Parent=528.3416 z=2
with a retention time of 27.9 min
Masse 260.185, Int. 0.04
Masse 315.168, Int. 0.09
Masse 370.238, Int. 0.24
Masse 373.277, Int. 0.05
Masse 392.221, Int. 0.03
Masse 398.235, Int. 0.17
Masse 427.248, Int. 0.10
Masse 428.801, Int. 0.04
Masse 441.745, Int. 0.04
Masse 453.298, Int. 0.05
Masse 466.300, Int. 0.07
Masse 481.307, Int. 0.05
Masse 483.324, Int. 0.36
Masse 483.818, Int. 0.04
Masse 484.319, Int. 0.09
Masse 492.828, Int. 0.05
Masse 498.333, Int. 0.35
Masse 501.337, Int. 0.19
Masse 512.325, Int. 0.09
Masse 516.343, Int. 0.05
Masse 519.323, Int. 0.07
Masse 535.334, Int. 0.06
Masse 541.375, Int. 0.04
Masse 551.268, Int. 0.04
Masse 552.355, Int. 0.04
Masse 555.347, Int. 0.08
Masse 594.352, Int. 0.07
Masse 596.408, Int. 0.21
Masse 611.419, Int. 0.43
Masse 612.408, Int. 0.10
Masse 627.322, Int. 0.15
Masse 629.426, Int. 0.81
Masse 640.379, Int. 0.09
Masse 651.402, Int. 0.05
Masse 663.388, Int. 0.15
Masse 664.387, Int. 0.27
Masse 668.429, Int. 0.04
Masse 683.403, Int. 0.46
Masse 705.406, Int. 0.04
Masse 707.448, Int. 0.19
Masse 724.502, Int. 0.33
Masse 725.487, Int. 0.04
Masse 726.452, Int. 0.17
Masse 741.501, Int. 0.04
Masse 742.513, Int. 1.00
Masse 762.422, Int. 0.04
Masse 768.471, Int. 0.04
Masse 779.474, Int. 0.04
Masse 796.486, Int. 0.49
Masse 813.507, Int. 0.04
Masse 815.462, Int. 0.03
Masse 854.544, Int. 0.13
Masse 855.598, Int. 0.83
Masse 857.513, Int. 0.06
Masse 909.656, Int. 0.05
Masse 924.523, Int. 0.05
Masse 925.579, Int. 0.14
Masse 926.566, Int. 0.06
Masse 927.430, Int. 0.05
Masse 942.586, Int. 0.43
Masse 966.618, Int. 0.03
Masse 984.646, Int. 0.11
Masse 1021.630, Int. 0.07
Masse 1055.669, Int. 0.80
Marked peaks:
ion	m/z
y6	742.513
y7	855.598
y5	629.426
precursor	1055.669
b7	796.486
b6	683.403
y4-18	483.324
int. KQLK	498.333
int. IKQ	370.238
y4	501.337
y8	984.646
y5-17	612.408
b4	427.248
y4-18 13C	484.319
b5	555.347
y8^2+	492.828
y3	373.277
y6-17	725.487
y8-18^2+	483.818
y8-18	966.618
Leading candidate: AEIIKQLKI (confidence 99%)
Chemical formula: C49H90N12O13
Mass error: -6.0 ppm
Matched intensity: 58%
Bonds covered: 7 of 8
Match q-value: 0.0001
Observed mass: 1054.669 Da
Residues the ladder does not order: K8-I9

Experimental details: Sample from Homo sapiens. Conditions of this sample: material: pleural effusion cells; clinical group: epithelioid malignant pleural mesothelioma; extract: HLA class I peptides (W6/32 immunoprecipitation). Enzyme field: none; sample not digested. Instrument = Bruker Daltonics timsTOF series.